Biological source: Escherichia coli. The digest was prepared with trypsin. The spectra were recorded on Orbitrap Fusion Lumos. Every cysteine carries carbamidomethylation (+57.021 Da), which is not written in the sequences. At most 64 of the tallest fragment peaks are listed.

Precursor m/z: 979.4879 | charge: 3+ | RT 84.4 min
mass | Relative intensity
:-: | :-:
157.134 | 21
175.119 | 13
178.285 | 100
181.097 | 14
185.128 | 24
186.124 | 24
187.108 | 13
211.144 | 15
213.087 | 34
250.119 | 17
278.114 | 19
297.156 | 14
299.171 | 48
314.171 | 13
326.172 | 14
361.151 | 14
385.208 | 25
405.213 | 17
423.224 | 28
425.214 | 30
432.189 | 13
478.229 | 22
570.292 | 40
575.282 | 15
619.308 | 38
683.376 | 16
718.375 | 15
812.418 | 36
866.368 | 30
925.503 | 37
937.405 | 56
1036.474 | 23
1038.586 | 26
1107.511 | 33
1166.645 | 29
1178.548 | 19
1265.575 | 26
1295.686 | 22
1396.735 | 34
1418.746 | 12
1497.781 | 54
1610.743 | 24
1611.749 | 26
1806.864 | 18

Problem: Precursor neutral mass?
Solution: By the relation M = (m/z − 1.00728) × 3, M is 2935.442 Da.

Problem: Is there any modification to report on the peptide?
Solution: No, there is none to report.

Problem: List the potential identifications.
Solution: DVVAYAVQNGIPVPTFSAAVAYYDSYR [confident, 99%]

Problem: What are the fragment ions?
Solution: y1 (175.12); a2 (187.11); int AVQ (299.17); b3 (314.17); b4 (385.21); int VAYA (405.21); y3 (425.21); int PTFSAA (575.28); b6 (619.31); b7 (718.38); y6 (866.37); y7 (937.41); y8 (1036.47); y9 (1107.51); y10 (1178.55); y11 (1265.58); y14 (1610.74); y14+i (1611.75); y16 (1806.86)

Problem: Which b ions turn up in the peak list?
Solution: b3, b4, b6 and b7.

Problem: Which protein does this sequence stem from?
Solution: 6-phosphogluconate dehydrogenase, decarboxylating (gnd, P00350), residues 406 to 432.

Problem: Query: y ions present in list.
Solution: y1, y3, y6, y7, y8, y9, y10, y11, y14 and y16.